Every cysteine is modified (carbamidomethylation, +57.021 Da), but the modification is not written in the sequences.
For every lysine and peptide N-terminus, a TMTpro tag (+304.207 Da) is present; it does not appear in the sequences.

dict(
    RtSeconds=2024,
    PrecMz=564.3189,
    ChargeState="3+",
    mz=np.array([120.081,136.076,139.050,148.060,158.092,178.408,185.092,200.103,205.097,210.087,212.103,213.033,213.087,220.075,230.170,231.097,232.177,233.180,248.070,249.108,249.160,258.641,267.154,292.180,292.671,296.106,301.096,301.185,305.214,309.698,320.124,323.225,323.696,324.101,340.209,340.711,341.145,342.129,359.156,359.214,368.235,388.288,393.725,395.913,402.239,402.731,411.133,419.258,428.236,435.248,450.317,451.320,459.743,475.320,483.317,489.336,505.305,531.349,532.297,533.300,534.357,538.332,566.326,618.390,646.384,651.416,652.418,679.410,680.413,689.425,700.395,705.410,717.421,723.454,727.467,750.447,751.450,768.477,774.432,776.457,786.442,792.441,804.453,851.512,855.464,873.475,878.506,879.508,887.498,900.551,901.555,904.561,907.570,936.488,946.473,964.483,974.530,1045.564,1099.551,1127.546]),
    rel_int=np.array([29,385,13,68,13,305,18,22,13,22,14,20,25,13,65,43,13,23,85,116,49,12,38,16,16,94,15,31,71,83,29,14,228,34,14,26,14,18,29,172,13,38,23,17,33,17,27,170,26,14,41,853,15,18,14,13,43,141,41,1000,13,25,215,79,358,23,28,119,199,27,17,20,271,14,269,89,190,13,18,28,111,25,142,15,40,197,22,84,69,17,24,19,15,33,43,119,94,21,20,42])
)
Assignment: NNLASCYLK
Reliability: confident
Modified residues: only the fixed ones
Calculated monoisotopic mass: 1689.9369 Da
Precursor mass error: -1.2 ppm
Explained intensity: 56%
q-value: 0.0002
Neutral mass: 1689.935 Da
Residues the ladder does not order: none
Peak labels: [(451.32, "y1+ +K"), (727.47, "y3+ +YL"), (887.50, "y4+ +C"), (974.53, "y5+ +S"), (1045.56, "y6+ +A"), (419.26, "b1+ +N"), (533.30, "b2+ +N"), (646.38, "b3+ +L"), (717.42, "b4+ +A"), (804.45, "b5+ +S"), (964.48, "b6+ +C"), (1127.55, "b7+ +Y"), (700.40, "b4-NH3+"), (786.44, "b5-H2O+"), (946.47, "b6-H2O+"), (505.31, "a2+"), (618.39, "a3+"), (689.43, "a4+"), (776.46, "a5+"), (936.49, "a6+"), (1099.55, "a7+"), (220.08, "internal SC-CO"), (248.07, "internal SC"), (296.11, "internal CY-CO"), (324.10, "internal CY"), (411.13, "internal SCY"), (136.08, "imm Y"), (305.21, "tag ion")]

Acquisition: The specimen is from Homo sapiens. Digest: trypsin. Instrument: Orbitrap Fusion Lumos (fragmentation by HCD).